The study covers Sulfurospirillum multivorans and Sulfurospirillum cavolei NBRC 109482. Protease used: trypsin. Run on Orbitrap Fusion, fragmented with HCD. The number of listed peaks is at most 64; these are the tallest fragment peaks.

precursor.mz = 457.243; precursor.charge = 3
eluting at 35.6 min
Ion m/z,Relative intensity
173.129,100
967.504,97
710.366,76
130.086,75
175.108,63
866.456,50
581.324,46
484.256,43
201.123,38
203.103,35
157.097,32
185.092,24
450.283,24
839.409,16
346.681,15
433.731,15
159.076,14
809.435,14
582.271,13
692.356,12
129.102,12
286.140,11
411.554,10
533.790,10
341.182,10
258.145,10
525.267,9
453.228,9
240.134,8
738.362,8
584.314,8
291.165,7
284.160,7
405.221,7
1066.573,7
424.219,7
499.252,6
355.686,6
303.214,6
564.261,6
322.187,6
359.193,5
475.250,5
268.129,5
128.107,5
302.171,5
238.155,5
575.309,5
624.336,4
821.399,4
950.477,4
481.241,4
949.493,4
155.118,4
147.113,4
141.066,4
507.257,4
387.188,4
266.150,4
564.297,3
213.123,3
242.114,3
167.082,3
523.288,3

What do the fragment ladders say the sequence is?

The precursor appears at m/z 457.243 with charge 3+; its neutral mass is 1368.707 Da.

Take water plus a proton (19.018) as the start and read the y series from the C-terminus:
y1 147.113: +128.095 = K
y2 303.214: +156.101 = R
y3 450.283: +147.069 = F
y4 581.324: +131.041 = M
y5 710.366: +129.042 = E
y6 809.435: +99.069 = V
y7 866.456: +57.021 = G
y8 967.504: +101.048 = T
y9 1066.573: +99.069 = V
Gap from the last y ion to MH+: 303.14 = possibly M(+15.99) + R (order not shown)

Together the steps give [gap 303.14]VTGVEMFRK, with each open stretch written as its mass.

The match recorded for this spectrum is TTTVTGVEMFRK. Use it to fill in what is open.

303.14 = TTT (calculated 303.143)
Total: 1368.707 Da calculated, 1368.707 Da from the precursor.

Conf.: almost certain
Fragment assignments: 129.10 [y1-H2O], 130.09 [y1-NH3], 141.07 [int. TG-H2O], 147.11 [y1], 157.10 [int. GV], 159.08 [int. TG], 173.13 [int. TV-CO], 175.11 [a2], 185.09 [b2-H2O], 201.12 [int. TV], 203.10 [b2], 240.13 [int. VTG-H2O], 258.15 [int. VTG], 284.16 [int. TTV-H2O], 286.14 [b3-H2O], 291.17 [y4²⁺], 302.17 [int. TTV], 303.21 [y2], 346.68 [y5-H2O²⁺], 355.69 [y5²⁺], 359.19 [int. TVTG], 387.19 [int. TGVE], 405.22 [y6²⁺], 433.73 [y7²⁺], 450.28 [y3], 475.25 [y8-H2O²⁺], 484.26 [y8²⁺], 533.79 [y9²⁺], 564.26 [int. EMFR], 564.30 [y4-NH3], 575.31 [y10-H2O²⁺], 581.32 [y4], 584.31 [y10²⁺], 692.36 [y5-H2O], 710.37 [y5], 809.44 [y6], 866.46 [y7], 949.49 [y8-H2O], 950.48 [y8-NH3], 967.50 [y8], 1066.57 [y9]